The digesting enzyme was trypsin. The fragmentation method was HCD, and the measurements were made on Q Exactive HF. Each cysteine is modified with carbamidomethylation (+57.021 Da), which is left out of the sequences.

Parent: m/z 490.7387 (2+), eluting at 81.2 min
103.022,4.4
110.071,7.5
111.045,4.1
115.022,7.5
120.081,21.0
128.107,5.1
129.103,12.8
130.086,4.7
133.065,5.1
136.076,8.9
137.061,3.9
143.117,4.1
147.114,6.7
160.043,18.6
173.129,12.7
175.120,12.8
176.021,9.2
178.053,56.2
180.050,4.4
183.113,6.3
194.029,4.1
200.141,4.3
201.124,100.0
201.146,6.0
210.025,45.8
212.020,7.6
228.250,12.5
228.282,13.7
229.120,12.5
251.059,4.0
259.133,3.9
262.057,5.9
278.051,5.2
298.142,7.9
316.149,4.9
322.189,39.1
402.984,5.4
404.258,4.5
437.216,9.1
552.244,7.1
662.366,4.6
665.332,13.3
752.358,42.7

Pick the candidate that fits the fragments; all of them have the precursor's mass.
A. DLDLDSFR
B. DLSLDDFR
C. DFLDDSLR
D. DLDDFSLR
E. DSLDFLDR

Result: B, DLSLDDFR. b and y ion matches: 4 for A, 8 for B, 1 for C, 3 for D and 3 for E.

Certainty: 99%
Peak assignments:
175.120,y1
322.189,y2
437.216,y3
552.244,y4
665.332,y5
752.358,y6
229.120,b2
316.149,b3
298.142,b3-H2O
201.124,a2
120.081,imm(F)